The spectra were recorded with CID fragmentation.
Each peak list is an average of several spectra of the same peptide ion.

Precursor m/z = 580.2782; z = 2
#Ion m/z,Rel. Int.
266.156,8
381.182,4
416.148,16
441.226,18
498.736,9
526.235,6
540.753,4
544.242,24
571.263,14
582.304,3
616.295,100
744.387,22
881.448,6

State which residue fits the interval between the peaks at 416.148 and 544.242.
gap=128.094; residue=lysine (K); residue mass=128.095

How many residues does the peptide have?
The peptide has 9 residues.

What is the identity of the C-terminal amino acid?
Arginine, i.e. R.

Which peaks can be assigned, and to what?
616.295: y5+
744.387: y6+ +K
881.448: y7+ +H
441.226: y7++
498.736: y8++ +D
416.148: b3+ +YDH
544.242: b4+ +K
526.235: b4-H2O+
571.263: precursor-H2O++
266.156: internal-HK
381.182: internal-DHK

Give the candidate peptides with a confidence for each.
YDHKPESQR
Posterior probability: 99%

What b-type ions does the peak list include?
b3 and b4.